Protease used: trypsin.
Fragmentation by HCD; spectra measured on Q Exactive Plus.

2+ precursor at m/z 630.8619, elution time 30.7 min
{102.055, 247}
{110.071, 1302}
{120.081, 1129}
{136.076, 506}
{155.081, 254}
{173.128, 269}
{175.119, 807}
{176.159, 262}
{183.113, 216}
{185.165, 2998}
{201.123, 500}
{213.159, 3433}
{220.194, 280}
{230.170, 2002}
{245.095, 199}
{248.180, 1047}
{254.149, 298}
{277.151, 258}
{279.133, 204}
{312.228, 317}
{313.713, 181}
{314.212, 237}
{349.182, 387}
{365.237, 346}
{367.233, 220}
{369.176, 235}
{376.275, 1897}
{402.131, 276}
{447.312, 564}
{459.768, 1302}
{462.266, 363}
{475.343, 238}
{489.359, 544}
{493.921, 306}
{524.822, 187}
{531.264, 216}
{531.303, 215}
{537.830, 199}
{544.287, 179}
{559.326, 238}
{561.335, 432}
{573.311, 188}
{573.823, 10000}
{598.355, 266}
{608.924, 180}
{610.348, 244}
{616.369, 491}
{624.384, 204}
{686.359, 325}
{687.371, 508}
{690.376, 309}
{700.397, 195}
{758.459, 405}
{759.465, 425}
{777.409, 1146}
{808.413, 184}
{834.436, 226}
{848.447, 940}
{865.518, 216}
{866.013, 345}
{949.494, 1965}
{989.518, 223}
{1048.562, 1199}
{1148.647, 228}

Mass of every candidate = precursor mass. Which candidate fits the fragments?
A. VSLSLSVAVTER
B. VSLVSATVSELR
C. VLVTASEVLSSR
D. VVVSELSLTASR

VLVTASEVLSSR (C). Tally of matched b and y ions: 1 for A, 1 for B, 11 for C and 1 for D.

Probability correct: 99%
Assigned peaks: 213.159 is b2, 185.165 is a2, 949.494 is y9, 1048.562 is y10, 777.409 is y7, 848.447 is y8, 175.119 is y1, 561.335 is y5, 349.182 is y3, 462.266 is y4, 312.228 is b3, 690.376 is y6, 102.055 is Imm-E